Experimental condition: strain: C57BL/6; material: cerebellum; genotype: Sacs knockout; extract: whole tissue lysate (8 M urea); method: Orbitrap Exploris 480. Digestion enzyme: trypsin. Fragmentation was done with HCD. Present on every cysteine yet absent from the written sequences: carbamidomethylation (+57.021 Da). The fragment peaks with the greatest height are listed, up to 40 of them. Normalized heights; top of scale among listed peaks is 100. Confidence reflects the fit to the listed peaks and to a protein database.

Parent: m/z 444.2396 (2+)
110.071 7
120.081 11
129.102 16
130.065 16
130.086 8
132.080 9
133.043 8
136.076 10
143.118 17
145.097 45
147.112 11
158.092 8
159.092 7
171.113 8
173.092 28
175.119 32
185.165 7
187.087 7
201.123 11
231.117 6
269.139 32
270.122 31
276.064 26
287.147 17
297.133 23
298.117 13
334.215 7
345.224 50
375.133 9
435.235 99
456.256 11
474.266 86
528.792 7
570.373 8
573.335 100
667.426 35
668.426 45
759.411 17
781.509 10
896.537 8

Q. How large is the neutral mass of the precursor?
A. In daltons, 886.465, from (m/z − 1.00728) × 2.

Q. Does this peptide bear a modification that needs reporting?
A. No, nothing to report.

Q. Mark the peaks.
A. 175.119 y1; 345.224 y3; 474.266 y4; 573.335 y5; 759.411 y6; 158.092 y1-NH3; 456.256 y4-H2O; 297.133 b2-H2O; 298.117 b2-NH3; 287.147 a2; 435.235 p-H2O²⁺; 143.118 int. GL-CO; 171.113 int. GL; 159.092 W immonium

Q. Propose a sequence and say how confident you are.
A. QWVEGLR [very high, 98%]